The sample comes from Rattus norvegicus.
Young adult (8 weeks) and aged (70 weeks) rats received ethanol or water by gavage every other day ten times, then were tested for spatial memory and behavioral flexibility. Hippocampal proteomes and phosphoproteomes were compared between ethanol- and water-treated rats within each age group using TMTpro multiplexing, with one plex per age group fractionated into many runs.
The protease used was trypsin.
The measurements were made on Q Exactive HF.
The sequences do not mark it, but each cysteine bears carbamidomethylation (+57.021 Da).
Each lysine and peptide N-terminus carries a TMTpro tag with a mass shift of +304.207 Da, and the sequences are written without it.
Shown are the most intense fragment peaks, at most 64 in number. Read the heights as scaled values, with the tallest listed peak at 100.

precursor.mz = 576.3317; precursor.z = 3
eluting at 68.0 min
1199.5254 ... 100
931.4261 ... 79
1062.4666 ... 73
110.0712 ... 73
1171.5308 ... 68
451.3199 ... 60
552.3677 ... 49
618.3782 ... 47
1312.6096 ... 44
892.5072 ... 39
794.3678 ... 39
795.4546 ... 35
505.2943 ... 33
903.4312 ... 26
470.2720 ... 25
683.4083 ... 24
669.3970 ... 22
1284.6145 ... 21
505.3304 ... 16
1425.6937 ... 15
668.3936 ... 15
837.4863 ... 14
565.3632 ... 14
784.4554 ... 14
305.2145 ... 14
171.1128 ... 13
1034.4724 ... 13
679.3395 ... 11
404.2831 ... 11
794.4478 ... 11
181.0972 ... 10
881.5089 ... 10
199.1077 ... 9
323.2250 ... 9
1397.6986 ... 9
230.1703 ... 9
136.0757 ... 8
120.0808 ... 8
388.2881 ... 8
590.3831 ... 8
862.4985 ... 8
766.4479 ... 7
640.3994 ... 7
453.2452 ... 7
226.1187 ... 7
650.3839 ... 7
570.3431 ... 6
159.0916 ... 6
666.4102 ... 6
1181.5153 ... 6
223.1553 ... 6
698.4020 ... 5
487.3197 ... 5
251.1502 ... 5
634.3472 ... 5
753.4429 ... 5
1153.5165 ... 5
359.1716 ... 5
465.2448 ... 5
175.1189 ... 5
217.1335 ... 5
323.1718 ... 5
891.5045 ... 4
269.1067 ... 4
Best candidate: VTYPAPPQVPPTR, 0.90
Mods: only the fixed ones
Formula: C74[13C]7H128N18[15N]2O21
Precursor error: -0.3 ppm
Explained intensity: 11%
Cleavages seen: 7 of 12
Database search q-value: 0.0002
Source protein: Disks large homolog 3 (Dlg3, Q62936)
Position in protein: 372-384
Precursor neutral mass: 1725.973 Da
Peaks accounted for:
136.0757 Imm-Y
175.1189 y_1
305.2145 cleaved tag
404.2831 b_1
453.2452 y_4-NH3
470.2720 y_4
487.3197 b_2-H2O
505.3304 b_2
640.3994 a_3
650.3839 b_3-H2O
668.3936 b_3
794.4478 y_7
891.5045 y_8